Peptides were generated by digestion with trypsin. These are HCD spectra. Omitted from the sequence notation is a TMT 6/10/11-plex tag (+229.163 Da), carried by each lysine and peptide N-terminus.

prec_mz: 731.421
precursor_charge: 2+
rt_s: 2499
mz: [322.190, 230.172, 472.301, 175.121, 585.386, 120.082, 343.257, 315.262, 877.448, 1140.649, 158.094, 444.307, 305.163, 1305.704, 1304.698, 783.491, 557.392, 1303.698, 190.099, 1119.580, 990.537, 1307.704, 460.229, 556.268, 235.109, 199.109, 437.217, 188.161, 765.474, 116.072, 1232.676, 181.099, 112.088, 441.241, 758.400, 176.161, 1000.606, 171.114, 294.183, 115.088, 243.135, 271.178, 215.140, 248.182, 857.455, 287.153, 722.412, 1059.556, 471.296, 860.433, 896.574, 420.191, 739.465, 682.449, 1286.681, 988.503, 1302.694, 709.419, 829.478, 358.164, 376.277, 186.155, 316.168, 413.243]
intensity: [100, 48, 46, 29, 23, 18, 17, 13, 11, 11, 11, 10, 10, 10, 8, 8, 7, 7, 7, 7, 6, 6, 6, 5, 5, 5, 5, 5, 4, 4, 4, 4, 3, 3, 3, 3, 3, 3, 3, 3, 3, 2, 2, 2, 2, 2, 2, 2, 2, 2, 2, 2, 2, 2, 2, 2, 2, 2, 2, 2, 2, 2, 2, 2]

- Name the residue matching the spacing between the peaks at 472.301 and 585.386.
  The match is leucine or isoleucine (L/I): gap 113.085, residue mass 113.084.

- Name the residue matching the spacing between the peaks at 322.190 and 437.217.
  Measured gap 115.027 versus residue mass 115.027: a match to aspartate (D).

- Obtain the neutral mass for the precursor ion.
  1460.827 Da, calculated as (m/z − 1.00728) × 2.

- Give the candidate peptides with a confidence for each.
  LELPTLEDFR
Confidence in the match: very high

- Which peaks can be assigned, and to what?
  112.088 immonium R-NH3; 120.082 immonium F; 158.094 y1-NH3; 171.114 internal PT-CO; 175.121 y1; 181.099 internal PT-H2O; 199.109 internal PT; 215.140 internal TL; 230.172 intact tag; 243.135 internal EL; 305.163 y2-NH3; 315.262 a1; 322.190 y2; 343.257 b1; 358.164 internal LED; 420.191 y3-NH3; 437.217 y3; 441.241 internal ELPT; 444.307 a2; 472.301 b2; 556.268 internal PTLED; 557.392 a3; 585.386 b3; 722.412 prec-H2O^2; 765.474 b5-H2O; 783.491 b5; 877.448 y7; 896.574 b6; 990.537 y8; 1119.580 y9; 1140.649 b8

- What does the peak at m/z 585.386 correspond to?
  That peak, m/z 585.386, is b3: the first 3 residues (LEL), charge 1+.

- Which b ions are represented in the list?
  b1, b2, b3, b5, b6 and b8.

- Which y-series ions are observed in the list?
  y1, y2, y3, y7, y8 and y9.